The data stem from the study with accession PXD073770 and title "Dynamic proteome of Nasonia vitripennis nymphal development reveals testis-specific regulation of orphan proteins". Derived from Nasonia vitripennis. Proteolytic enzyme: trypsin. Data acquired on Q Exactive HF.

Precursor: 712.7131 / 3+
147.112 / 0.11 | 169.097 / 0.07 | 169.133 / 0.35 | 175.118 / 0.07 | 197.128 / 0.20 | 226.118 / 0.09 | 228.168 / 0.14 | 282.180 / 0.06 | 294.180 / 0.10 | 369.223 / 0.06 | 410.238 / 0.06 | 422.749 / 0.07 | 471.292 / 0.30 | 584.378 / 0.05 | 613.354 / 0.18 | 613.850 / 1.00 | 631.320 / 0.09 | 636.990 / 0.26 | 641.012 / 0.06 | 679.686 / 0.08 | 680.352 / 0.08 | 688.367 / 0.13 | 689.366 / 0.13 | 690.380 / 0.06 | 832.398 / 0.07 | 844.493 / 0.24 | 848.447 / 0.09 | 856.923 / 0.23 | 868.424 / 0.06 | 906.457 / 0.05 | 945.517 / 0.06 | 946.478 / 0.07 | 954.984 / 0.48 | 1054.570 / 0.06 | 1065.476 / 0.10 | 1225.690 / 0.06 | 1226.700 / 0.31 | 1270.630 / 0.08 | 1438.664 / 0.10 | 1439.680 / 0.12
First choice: VKPVTNQVEC[Carbamidomethyl]HPYLPQVK (prob. 90%)
Modified residues: carbamidomethylation on C10; Chemical formula: C96H154N26O27S; Calculated monoisotopic mass: 2135.1197 Da; Precursor mass error: -1.1 ppm; Share of listed intensity explained: 36%; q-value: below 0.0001; Organism: Nasonia vitripennis
Matched peaks:
147.11 y1+
228.17 b2+
422.75 y7++
471.29 y4+
584.38 y5+
636.99 y16+++
679.69 y17+++
844.49 y7+
856.92 y14++
906.46 y15++
946.48 y16-NH3++
954.98 y16++
1270.63 y10+